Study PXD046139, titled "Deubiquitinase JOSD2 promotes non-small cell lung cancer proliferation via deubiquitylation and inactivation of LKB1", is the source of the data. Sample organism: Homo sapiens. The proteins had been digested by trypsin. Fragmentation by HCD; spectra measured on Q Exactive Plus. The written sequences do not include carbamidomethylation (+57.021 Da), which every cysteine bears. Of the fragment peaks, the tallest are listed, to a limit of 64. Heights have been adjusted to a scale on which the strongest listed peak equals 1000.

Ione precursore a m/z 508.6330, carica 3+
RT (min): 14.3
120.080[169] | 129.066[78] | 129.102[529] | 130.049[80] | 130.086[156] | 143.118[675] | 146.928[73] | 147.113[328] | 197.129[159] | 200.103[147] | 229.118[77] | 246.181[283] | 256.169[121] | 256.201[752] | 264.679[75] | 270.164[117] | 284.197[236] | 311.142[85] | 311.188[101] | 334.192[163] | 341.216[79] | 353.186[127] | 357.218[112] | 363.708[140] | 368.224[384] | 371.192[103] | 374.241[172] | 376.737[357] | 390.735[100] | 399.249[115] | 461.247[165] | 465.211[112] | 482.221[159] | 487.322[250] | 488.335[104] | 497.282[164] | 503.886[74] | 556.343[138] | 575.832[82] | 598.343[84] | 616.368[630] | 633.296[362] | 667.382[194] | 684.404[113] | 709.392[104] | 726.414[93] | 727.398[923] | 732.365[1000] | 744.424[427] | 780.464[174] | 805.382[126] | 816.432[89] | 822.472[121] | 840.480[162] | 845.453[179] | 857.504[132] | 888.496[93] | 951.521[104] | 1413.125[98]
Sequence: KKVEAQ(-nh3)LQELQVK [70%]
Annotation:
y6-NH3: 727.398
y5: 616.368
b2²⁺: 129.102
y6: 744.424
y1: 147.113
y2: 246.181
y4: 487.322
b6: 667.382
b7: 780.464
y3: 374.241
b6²⁺: 334.192
y7-NH3: 840.480
y1-NH3: 130.086
y6-H2O²⁺: 363.708
b5: 556.343
y7: 857.504
b5-NH3²⁺: 270.164
y3-NH3: 357.218
y8-NH3: 951.521
LQE internal: 371.192
b7²⁺: 390.735
y6-H2O: 726.414
b10²⁺: 575.832
LQV internal: 341.216
VE internal: 229.118